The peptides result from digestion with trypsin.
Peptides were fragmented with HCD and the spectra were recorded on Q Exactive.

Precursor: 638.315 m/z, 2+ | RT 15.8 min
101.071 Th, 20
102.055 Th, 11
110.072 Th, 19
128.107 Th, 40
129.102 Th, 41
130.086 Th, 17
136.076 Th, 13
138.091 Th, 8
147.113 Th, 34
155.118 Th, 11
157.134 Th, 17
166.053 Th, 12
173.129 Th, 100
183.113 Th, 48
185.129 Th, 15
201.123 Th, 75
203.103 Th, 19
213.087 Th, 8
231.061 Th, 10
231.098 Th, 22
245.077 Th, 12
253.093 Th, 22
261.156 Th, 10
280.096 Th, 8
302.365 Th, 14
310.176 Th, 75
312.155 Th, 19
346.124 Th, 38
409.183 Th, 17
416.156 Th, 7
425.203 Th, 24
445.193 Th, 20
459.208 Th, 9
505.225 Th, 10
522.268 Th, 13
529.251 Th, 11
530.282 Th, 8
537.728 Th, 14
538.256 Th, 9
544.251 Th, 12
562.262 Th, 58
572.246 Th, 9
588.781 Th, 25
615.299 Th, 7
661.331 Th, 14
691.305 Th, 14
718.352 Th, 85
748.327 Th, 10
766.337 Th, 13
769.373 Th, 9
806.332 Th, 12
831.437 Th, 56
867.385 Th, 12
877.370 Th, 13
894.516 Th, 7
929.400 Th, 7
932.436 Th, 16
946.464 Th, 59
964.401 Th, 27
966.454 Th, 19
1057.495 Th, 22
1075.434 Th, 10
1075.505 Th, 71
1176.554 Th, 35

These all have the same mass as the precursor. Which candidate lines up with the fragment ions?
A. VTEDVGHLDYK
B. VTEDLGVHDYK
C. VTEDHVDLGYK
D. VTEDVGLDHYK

B - VTEDLGVHDYK.

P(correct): 99%
Peaks accounted for:
* 147.113 = y1
* 310.176 = y2
* 425.203 = y3
* 562.262 = y4
* 661.331 = y5
* 718.352 = y6
* 831.437 = y7
* 946.464 = y8
* 1075.505 = y9
* 538.256 = y9^2+
* 1176.554 = y10
* 588.781 = y10^2+
* 201.123 = b2
* 445.193 = b4
* 615.299 = b6
* 966.454 = b9
* 129.102 = y1-18
* 130.086 = y1-17
* 544.251 = y4-18
* 1057.495 = y9-18
* 529.251 = y9-18^2+
* 183.113 = b2-18
* 312.155 = b3-18
* 173.129 = a2
* 203.103 = int TE-28
* 213.087 = int TE-18
* 231.098 = int TE
* 245.077 = int ED
* 253.093 = int HD
* 346.124 = int TED
* 409.183 = int GVHD
* 416.156 = int HDY
* 459.208 = int TEDL
* 102.055 = E immonium
* 110.072 = H immonium
* 136.076 = Y immonium